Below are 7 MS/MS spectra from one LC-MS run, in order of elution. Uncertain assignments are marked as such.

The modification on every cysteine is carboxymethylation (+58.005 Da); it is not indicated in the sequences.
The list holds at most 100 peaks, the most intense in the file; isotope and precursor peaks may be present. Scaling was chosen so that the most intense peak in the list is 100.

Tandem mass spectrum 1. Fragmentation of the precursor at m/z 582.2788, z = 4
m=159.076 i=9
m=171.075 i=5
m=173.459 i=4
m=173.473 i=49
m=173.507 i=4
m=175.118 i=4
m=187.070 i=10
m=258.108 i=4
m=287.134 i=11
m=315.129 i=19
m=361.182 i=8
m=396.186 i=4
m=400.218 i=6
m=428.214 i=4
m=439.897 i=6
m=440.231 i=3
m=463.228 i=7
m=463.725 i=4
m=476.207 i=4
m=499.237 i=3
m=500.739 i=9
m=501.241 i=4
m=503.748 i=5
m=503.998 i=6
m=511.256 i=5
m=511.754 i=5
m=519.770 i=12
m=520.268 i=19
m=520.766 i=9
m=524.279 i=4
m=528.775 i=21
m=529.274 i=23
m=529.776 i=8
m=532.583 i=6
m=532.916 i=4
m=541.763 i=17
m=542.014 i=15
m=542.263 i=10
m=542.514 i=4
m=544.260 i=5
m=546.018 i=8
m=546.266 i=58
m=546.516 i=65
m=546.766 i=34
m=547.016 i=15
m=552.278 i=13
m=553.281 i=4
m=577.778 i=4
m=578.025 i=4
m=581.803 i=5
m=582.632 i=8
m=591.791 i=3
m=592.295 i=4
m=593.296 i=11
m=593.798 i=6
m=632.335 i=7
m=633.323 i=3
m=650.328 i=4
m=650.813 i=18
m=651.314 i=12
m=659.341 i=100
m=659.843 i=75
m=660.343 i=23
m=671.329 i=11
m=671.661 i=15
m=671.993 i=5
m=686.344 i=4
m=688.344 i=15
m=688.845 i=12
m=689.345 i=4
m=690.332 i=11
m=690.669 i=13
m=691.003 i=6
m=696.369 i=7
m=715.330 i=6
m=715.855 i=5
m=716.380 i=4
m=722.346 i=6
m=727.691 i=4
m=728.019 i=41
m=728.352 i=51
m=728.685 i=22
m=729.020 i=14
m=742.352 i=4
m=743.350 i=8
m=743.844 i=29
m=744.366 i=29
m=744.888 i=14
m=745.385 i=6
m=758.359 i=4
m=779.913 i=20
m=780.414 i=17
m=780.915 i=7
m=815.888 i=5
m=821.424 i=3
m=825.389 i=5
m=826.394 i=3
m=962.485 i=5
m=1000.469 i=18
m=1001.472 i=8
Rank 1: no peptide assigned

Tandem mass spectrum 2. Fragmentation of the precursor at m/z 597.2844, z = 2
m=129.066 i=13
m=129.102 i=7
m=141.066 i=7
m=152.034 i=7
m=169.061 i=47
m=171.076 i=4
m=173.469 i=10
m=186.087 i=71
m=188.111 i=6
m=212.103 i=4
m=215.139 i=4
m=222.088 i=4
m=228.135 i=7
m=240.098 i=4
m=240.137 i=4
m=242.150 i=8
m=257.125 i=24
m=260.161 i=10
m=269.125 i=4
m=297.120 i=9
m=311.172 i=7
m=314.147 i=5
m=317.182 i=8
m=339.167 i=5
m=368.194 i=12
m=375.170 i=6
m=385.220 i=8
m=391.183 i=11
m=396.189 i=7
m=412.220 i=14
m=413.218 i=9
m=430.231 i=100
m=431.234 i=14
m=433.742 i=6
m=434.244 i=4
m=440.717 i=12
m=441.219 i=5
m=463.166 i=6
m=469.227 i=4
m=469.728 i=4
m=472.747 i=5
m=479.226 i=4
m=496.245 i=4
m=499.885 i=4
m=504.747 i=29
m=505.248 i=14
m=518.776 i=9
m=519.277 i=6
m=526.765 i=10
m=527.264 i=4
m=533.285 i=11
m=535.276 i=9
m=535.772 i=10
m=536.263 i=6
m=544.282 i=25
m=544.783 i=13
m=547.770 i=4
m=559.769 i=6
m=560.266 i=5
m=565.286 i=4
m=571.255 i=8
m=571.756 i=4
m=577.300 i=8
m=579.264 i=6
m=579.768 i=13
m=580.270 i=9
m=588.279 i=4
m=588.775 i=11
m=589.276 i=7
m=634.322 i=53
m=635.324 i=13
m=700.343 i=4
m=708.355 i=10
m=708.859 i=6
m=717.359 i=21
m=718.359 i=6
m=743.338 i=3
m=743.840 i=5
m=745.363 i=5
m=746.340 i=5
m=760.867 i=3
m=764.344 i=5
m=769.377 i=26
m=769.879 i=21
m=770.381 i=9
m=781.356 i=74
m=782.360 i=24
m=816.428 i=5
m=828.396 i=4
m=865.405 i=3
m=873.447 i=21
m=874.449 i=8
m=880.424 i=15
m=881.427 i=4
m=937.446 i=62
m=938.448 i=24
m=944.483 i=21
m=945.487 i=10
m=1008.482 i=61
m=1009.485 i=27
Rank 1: unassigned

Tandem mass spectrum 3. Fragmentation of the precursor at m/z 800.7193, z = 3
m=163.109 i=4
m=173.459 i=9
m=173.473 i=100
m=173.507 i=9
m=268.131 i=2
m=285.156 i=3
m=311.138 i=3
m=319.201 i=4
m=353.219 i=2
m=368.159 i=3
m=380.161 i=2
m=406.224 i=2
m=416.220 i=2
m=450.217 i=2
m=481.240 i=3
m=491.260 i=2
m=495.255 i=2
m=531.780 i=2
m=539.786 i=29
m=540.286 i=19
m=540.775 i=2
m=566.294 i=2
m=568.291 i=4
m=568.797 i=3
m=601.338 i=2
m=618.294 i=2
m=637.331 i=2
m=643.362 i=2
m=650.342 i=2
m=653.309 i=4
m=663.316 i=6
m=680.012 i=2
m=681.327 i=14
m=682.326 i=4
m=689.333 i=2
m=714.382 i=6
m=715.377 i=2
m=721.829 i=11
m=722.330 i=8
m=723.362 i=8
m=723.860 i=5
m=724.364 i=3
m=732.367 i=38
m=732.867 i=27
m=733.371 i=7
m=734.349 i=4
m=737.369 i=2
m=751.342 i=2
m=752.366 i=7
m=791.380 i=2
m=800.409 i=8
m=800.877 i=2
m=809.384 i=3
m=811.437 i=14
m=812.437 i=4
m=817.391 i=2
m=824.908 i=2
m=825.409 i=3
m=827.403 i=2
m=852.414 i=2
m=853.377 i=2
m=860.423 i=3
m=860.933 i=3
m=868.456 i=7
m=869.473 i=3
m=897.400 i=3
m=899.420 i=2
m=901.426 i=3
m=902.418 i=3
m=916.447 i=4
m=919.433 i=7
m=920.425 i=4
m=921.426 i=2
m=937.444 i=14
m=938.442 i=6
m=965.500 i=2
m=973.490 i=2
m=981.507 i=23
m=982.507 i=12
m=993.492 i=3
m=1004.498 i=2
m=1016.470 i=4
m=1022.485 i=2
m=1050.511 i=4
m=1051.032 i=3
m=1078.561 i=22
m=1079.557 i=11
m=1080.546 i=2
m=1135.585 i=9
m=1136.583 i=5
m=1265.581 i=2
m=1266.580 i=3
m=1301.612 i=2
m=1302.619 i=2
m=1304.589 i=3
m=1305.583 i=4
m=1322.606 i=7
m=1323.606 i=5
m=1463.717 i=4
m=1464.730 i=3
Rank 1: unknown

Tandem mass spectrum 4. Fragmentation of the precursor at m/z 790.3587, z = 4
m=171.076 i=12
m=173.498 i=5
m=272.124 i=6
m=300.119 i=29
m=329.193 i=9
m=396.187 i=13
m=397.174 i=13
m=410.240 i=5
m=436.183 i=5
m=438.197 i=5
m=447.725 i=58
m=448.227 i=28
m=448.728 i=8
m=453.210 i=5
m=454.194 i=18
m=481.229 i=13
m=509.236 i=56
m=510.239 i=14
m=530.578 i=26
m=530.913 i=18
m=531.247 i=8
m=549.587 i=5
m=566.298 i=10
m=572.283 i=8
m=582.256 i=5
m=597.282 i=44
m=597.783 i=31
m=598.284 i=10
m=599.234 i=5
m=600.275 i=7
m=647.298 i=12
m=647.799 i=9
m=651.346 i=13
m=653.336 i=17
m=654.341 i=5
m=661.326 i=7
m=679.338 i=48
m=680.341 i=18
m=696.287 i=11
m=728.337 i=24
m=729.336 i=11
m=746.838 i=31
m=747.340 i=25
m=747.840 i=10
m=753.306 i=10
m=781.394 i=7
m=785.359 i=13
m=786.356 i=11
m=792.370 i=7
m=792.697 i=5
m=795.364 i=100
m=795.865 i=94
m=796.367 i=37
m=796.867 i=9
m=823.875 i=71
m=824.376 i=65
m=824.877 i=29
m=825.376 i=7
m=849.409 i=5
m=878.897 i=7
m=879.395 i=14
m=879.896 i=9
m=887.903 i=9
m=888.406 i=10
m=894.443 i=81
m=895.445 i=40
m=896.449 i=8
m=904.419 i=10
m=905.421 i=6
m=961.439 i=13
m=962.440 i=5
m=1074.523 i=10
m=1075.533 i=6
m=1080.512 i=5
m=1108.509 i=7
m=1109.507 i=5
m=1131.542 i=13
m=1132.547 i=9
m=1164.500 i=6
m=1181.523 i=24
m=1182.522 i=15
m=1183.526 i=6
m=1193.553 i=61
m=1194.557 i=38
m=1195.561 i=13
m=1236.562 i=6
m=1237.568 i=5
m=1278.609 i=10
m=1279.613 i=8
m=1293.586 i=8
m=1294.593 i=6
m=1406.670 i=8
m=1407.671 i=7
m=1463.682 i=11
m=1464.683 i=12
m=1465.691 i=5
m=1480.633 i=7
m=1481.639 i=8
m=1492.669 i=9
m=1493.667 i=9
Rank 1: not identified

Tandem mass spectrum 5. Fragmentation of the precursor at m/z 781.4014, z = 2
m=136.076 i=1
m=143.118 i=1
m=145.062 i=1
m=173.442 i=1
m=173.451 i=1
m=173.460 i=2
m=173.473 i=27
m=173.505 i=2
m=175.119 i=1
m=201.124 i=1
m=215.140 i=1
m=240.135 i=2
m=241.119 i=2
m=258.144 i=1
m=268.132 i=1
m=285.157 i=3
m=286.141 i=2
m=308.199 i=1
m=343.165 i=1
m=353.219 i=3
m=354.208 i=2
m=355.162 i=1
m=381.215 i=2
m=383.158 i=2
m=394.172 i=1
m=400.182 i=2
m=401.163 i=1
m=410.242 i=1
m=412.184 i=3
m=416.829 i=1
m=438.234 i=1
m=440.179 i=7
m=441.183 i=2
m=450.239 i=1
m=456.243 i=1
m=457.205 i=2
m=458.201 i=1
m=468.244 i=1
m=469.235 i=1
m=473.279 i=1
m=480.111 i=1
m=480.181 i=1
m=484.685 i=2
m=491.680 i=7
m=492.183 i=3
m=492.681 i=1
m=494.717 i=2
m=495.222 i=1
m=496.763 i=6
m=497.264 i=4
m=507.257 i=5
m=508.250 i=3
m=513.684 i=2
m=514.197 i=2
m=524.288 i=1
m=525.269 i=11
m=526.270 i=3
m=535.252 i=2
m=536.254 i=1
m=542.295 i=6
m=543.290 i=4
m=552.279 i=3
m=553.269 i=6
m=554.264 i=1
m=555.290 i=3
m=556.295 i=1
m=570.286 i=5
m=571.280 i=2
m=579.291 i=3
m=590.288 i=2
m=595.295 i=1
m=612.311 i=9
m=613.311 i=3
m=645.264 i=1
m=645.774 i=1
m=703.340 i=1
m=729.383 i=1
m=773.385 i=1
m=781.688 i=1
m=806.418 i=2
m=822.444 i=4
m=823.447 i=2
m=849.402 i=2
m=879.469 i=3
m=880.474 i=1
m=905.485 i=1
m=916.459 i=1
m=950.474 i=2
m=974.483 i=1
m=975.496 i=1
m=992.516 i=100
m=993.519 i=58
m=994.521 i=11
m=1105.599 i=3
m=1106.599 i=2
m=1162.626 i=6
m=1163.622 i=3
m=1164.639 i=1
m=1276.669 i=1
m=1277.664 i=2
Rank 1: unidentified

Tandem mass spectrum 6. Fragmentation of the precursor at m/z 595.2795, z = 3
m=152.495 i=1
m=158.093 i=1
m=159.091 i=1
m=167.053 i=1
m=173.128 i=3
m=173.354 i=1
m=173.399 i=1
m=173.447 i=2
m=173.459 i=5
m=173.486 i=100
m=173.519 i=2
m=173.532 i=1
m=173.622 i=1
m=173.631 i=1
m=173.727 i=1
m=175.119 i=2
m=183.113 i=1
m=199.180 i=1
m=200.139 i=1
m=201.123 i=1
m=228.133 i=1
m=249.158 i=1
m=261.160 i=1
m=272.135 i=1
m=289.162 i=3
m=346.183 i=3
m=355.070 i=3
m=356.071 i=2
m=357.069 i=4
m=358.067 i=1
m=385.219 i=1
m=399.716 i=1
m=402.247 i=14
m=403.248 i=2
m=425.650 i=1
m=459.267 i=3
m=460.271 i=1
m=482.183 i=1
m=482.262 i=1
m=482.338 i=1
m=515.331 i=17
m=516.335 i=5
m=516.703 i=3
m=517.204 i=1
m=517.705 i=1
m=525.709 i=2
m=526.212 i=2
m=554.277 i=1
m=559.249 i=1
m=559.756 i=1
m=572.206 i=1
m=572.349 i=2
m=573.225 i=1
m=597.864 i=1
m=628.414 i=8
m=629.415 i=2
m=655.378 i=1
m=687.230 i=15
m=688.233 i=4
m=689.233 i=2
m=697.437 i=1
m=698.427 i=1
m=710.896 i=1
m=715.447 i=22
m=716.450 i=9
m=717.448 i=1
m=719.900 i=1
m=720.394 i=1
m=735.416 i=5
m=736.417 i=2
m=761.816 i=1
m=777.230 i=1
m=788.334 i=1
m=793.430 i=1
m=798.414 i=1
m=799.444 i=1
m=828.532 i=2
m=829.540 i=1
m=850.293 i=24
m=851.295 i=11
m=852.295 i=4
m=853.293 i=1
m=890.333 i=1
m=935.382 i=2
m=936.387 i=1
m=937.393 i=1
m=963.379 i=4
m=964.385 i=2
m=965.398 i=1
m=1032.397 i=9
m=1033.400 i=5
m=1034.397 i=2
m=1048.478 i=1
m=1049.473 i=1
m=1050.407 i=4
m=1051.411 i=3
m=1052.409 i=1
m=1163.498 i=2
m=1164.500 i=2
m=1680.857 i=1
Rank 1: unknown
Seems to contain ions of: WGTDEAQFIYILGNR [z=3] - y1 175.119, y2 289.162, y3 346.183, y4 459.267, y5 572.349, y6 735.416, b9 1048.478

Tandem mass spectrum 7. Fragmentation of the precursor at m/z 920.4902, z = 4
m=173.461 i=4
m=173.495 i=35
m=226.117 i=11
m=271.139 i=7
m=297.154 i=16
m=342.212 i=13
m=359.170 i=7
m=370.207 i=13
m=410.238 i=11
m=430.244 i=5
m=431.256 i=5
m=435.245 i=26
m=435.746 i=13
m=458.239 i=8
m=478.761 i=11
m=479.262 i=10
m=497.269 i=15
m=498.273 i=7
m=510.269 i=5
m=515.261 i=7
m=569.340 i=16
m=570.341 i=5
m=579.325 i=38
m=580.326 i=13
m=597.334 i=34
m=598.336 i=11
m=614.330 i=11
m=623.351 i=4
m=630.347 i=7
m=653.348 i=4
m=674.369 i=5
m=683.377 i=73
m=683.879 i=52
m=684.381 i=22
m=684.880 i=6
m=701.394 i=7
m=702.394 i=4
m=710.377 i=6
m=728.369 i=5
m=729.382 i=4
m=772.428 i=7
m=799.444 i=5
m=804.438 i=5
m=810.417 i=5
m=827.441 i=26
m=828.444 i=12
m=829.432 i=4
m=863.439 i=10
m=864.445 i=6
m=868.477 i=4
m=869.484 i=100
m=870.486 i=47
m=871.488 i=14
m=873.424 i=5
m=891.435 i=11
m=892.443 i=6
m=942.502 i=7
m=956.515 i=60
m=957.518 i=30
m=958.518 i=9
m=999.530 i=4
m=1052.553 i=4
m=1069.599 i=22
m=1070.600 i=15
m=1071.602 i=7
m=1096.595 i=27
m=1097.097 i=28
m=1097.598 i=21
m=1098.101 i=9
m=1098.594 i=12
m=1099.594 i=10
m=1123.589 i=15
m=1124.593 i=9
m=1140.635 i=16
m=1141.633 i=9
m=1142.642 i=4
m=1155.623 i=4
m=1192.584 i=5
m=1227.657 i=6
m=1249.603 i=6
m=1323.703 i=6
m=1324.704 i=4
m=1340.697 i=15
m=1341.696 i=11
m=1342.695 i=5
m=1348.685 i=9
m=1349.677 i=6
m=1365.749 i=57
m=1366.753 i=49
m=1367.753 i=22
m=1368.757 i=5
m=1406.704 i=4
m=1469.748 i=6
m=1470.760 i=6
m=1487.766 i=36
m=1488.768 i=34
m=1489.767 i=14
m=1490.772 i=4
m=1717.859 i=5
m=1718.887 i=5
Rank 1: unassigned

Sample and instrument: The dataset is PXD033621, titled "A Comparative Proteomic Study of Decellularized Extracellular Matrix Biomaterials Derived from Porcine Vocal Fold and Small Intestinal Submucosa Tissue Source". The sample under study is from Sus scrofa. Vocal fold dECM made by NaCl lysis, nuclease and isopropanol washes, then cryomilling. Lysates run as a single stacking gel band, reduced with DTT, alkylated with iodoacetic acid, trypsin digested. Nano-LC C18 3 h gradient, Orbitrap Fusion, HCD top speed. Sample details: material: vocal fold; treatment: decellularized. The protein sample was treated with trypsin for digestion. The instrument was Orbitrap Fusion.